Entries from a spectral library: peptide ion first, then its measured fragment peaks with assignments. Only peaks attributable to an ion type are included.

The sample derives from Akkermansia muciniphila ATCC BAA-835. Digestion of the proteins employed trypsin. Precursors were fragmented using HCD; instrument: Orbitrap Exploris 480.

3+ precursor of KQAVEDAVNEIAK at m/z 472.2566
102.0551/8.2 E immonium
129.1017/14.0 y1-H2O
147.1128/5.6 y1
218.1497/7.4 y2
311.1706/5.9 b3-NH3
343.1595/4.1 int(VNE)
364.2080/100.0 y7-NH3^2
427.2670/10.9 b4
428.2104/4.0 int(QAVE)
460.2761/4.5 y4
556.3072/5.0 b5
671.3306/18.6 b6
673.3868/16.3 y6
742.3737/16.6 b7
744.4164/4.9 y7
Certainty: very high, 99%

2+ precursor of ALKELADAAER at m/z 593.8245
102.0549/19.0 E immonium
157.1334/22.4 a2
175.1186/11.2 y1
442.2656/31.1 b4
446.2342/27.9 y4
493.2494/11.2 y9-NH3^2
501.7638/73.2 y9^2
555.3505/7.5 b5
558.3075/7.9 y10^2
561.2607/15.4 y5
632.3022/51.4 y6
745.3823/68.8 y7
856.4146/9.5 y8-H2O
874.4252/100.0 y8
1002.5312/30.5 y9
Certainty: very high, 99%

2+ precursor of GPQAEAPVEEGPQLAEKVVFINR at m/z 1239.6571
101.0708/18.6 Q immonium
127.0861/7.8 a2
175.1189/18.0 y1
226.1183/16.9 int(PQ)
283.1395/21.6 b3
289.1615/23.7 y2
354.1768/27.8 b4
402.2459/18.3 y3
426.1995/10.5 int(PQAE)
465.2090/19.7 b5-H2O
466.1949/10.3 b5-NH3
483.2192/31.2 b5
526.2601/21.0 a6
536.2453/17.2 b6-H2O
537.2323/20.1 b6-NH3
549.3140/46.9 y4
554.2563/76.4 b6
648.3823/38.0 y5
651.3063/6.7 b7
747.4505/23.2 y6
750.3761/16.5 b8
875.5453/20.1 y7
879.4208/16.7 b9
963.0279/75.5 y17^2
963.5290/100.0 y17^2 M+1
998.5472/49.1 y18^2
999.0472/71.5 y18^2 M+1
1004.5882/15.1 y8
1008.4639/22.3 b10
1065.4811/7.2 b11
1075.6267/23.9 y9
1098.5922/18.0 y20^2
1188.7142/9.6 y10
1230.6558/16.5 precursor-H2O^2
1413.8190/21.1 y12
1470.8444/46.9 y13
1599.8844/18.8 y14
1728.9307/14.9 y15
1925.0591/41.3 y17
1926.0629/57.8 y17 M+1
1996.0840/9.3 y18
Certainty: very high, 99%

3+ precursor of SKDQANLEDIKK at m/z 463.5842
102.0545/9.2 E immonium
129.1021/100.0 y1-H2O
130.0862/6.5 y1-NH3
147.1124/8.5 y1
216.1355/7.0 b2
257.1968/2.9 y2-H2O
275.2079/14.2 y2
307.6791/3.6 y5-H2O^2
315.1314/4.4 int(DQA)
322.6540/4.0 b6^2
331.1617/3.3 b3
358.1585/6.2 int(LED)
373.2274/3.5 y6^2
388.2921/10.1 y3
429.1718/2.7 int(DQAN)
442.1952/4.1 b4-NH3
457.9082/4.3 precursor-NH3^3
459.2188/7.9 b4
503.3181/28.3 y4
513.2306/3.4 b5-NH3
530.2554/12.9 b5
587.3085/4.5 y10^2
614.3498/10.5 y5-H2O
627.2746/9.5 b6-NH3
632.3603/31.0 y5
644.2994/17.1 b6
740.3578/2.7 b7-NH3
745.4435/15.5 y6
757.3837/4.1 b7
842.4608/5.1 y7-NH3
859.4912/5.4 y7
913.4922/2.8 y8-NH3
930.5173/7.8 y8
Certainty: very high, 99%

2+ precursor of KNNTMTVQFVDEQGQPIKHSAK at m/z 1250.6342
129.1020/5.2 y1-H2O
305.1815/7.6 y3
339.2393/4.4 int(PIK)
424.2351/6.9 y4-H2O
442.2406/45.4 y4
570.3356/25.3 y5
572.2491/5.3 b5-NH3
589.2766/12.8 b5
672.3135/5.9 b6-H2O
690.3229/10.6 b6
761.3973/5.1 a7
771.3804/11.3 b7-H2O
772.3731/8.9 b7-NH3
780.4725/52.0 y7
789.3916/31.4 b7
900.4352/5.4 b8-NH3
917.4520/16.7 b8
965.5531/15.4 y9
1064.5189/12.0 b9
1076.5759/6.6 y10-NH3
1089.5499/15.0 b19-H2O^2
1090.0410/24.7 b19-NH3^2
1093.6144/8.7 y10
1129.5685/8.8 y20^2
1133.5559/5.4 b20-NH3^2
1142.0674/5.3 b20^2
1142.5626/12.2 b20^2 M+1
1163.5844/17.0 b10
1169.0741/7.5 b21-NH3^2
1177.5889/14.5 b21^2
1178.0848/25.6 y21-NH3^2
1186.5884/23.0 y21^2
1187.0903/41.4 y21^2 M+1
1204.6475/5.2 y11-H2O
1222.6520/31.7 y11
1241.6335/30.9 precursor-H2O^2
1242.1299/100.0 precursor-NH3^2
1278.6152/24.5 b11
1337.6810/20.0 y12
1407.6647/4.8 b12
1436.7517/12.7 y13
1583.8168/16.7 y14
1694.8654/7.1 y15-NH3
1711.8857/12.6 y15
1720.8105/10.2 b15
1912.0055/5.9 y17
Certainty: very high, 99%

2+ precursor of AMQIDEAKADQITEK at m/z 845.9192
101.0709/54.7 Q immonium
129.1021/20.0 y1-H2O
130.0861/9.9 y1-NH3
147.1126/25.7 y1
175.0899/32.1 a2
203.0845/25.4 b2
214.1548/9.6 int(QI-CO)
242.1499/6.0 int(QI)
258.1447/13.6 y2-H2O
260.1065/10.9 int(MQ)
276.1551/18.5 y2
316.1131/4.9 int(DEA)
331.1435/100.0 b3
357.1758/10.9 int(QID)
377.2029/51.9 y3
416.2326/6.1 a4
444.2258/13.4 b4
490.2865/11.5 y4
559.2542/10.6 b5
601.3152/8.4 y5-NH3
618.3457/27.7 y5
624.3090/11.9 y11^2
680.8512/26.0 y12^2
688.2974/9.8 b6
733.3720/18.9 y6
735.8757/22.6 y13-H2O^2
736.3686/45.9 y13-NH3^2
744.8802/46.9 y13^2
759.3350/12.5 b7
786.3976/5.9 y7-H2O
804.4097/52.2 y7
810.4000/21.2 y14^2
836.9141/16.7 precursor-H2O^2
837.4098/22.4 precursor-NH3^2
932.5040/40.2 y8
958.4669/9.6 b9
1003.5418/44.7 y9
1073.4944/21.7 b10
1114.5759/6.9 y10-H2O
1132.5835/32.7 y10
1201.5530/13.0 b11
1229.6038/9.5 y11-H2O
1247.6115/98.1 y11
1314.6354/11.1 b12
1342.6768/5.4 y12-H2O
1360.6953/48.6 y12
1415.6831/5.2 b13
1471.7310/6.3 y13-NH3
1488.7573/9.9 y13
1544.7255/5.2 b14
Certainty: very high, 99%